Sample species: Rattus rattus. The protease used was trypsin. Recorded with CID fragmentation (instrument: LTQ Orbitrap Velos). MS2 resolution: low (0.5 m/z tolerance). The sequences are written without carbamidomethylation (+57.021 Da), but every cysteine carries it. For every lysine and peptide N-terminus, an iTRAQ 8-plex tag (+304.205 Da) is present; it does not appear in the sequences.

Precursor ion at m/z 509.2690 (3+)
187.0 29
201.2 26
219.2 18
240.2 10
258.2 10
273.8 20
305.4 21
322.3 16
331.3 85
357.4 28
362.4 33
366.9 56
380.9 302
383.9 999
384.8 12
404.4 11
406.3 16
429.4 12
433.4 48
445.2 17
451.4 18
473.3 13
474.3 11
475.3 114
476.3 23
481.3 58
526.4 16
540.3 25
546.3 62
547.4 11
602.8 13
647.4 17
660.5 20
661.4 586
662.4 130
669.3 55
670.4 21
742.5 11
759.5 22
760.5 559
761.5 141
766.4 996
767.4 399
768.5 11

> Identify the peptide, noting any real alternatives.
GIADVPEW(diox)FR (prob. 90%)

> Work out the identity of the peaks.
- y3, 540.3
- y4, 669.3
- y5, 766.4
- y5(2+), 383.9
- y6(2+), 433.4
- b1, 362.4
- b2, 475.3
- b3, 546.3
- b4, 661.4
- b4(2+), 331.3
- b5, 760.5
- b5(2+), 380.9
- b2 isotope, 476.3
- b3 isotope, 547.4
- b4 isotope, 662.4
- y4 isotope, 670.4
- b5 isotope, 761.5
- y5 isotope, 767.4

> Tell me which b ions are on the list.
b1, b2, b3, b4 and b5.

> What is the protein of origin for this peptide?
Acetoacetyl-CoA synthetase (Aacs, Q9JMI1, Rattus norvegicus), residues 86 to 95.

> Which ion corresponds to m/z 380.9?
The ion at m/z 380.9 is b5(2+), corresponding to the first 5 residues (GIADV), charge 2+.